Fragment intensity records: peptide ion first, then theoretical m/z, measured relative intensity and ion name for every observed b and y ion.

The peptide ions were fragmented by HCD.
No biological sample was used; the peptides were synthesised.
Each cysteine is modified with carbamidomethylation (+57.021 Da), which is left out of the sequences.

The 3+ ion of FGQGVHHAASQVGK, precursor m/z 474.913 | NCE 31
147.113 / 15 [y1]
204.134 / 29 [y2]
205.097 / 21 [b2]
303.203 / 13 [y3]
333.156 / 2 [b3]
382.185 / 1 [b7++]
399.217 / 16 [y8++]
417.704 / 1 [b8++]
431.261 / 1 [y4]
453.222 / 4 [b9++]
467.746 / 23 [y9++]
517.281 / 4 [y10++]
518.293 / 10 [y5]
545.791 / 41 [y11++]
560.768 / 2 [b11++]
589.330 / 15 [y6]
609.821 / 11 [y12++]
626.305 / 4 [b6]
638.331 / 100 [y13++]
660.367 / 25 [y7]
797.426 / 20 [y8]
934.485 / 8 [y9]
1090.575 / 1 [y11]

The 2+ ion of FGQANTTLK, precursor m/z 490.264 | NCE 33
147.113 / 35 [y1]
205.097 / 42 [b2]
260.197 / 26 [y2]
333.156 / 20 [b3]
361.245 / 28 [y3]
404.193 / 3 [b4]
462.292 / 26 [y4]
576.335 / 35 [y5]
647.372 / 90 [y6]
775.431 / 26 [y7]
832.452 / 100 [y8]

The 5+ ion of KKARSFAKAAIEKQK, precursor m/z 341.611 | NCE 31
129.102 / 100 [b2++]
147.113 / 8 [y1]
257.197 / 1 [b2]
275.171 / 11 [y2]
323.200 / 7 [y5++]
330.207 / 1 [b9+++]
353.886 / 6 [b10+++]
358.719 / 7 [y6++]
359.722 / 3 [b6++]
394.237 / 4 [y7++]
395.240 / 11 [b7++]
403.266 / 9 [y3]
458.285 / 2 [y8++]
459.288 / 4 [b8++]
477.293 / 5 [b13+++]
483.284 / 2 [y13+++]
494.806 / 5 [b9++]
530.325 / 5 [b10++]
532.309 / 17 [y4]
645.393 / 7 [y5]
716.430 / 3 [y6]
718.436 / 1 [b6]
787.467 / 2 [y7]
789.473 / 7 [b7]

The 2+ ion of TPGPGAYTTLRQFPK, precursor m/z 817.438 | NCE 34
147.113 / 38 [y1]
199.108 / 32 [b2]
244.166 / 100 [y2]
256.129 / 16 [b3]
391.234 / 14 [y3]
519.293 / 7 [y4]
577.322 / 7 [y9++]
641.351 / 17 [y11++]
675.394 / 12 [y5]
689.878 / 58 [y12++]
718.388 / 64 [y13++]
766.915 / 70 [y14++]
788.478 / 14 [y6]
889.525 / 22 [y7]
990.573 / 56 [y8]
1115.584 / 7 [b11]
1153.636 / 70 [y9]
1224.674 / 16 [y10]
1243.643 / 6 [b12]
1281.695 / 32 [y11]
1378.748 / 22 [y12]
1390.711 / 11 [b13]
1435.769 / 61 [y13]

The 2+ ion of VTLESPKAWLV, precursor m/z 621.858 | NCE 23
118.086 / 42 [y1]
201.123 / 94 [b2]
231.170 / 90 [y2]
443.250 / 33 [b4]
506.777 / 33 [b9++]
521.800 / 55 [y9++]
563.319 / 49 [b10++]
713.434 / 66 [y6]
800.466 / 81 [y7]
929.509 / 83 [y8]
1012.546 / 100 [b9]
1042.593 / 84 [y9]
1125.630 / 77 [b10]

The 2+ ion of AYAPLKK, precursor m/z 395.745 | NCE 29
147.113 / 16 [y1]
235.108 / 73 [b2]
243.176 / 10 [y4++]
275.208 / 26 [y2]
278.694 / 9 [y5++]
306.145 / 11 [b3]
360.226 / 11 [y6++]
388.292 / 6 [y3]
485.345 / 80 [y4]
556.382 / 100 [y5]
719.445 / 18 [y6]

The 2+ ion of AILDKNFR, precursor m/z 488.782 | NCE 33
175.119 / 7 [y1]
185.128 / 25 [b2]
282.666 / 7 [y4++]
298.213 / 2 [b3]
322.187 / 5 [y2]
340.180 / 9 [y5++]
396.722 / 32 [y6++]
436.230 / 15 [y3]
453.264 / 10 [y7++]
564.325 / 53 [y4]
679.352 / 65 [y5]
792.436 / 100 [y6]
905.520 / 3 [y7]

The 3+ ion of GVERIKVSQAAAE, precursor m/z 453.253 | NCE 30
148.060 / 100 [y1]
157.097 / 14 [b2]
219.098 / 40 [y2]
435.264 / 4 [b8++]
442.241 / 21 [b4]
499.293 / 20 [b9++]
534.812 / 29 [b10++]
536.809 / 4 [y10++]
555.325 / 13 [b5]
570.330 / 19 [b11++]
605.849 / 12 [b12++]
683.420 / 11 [b6]
782.488 / 10 [b7]
869.520 / 3 [b8]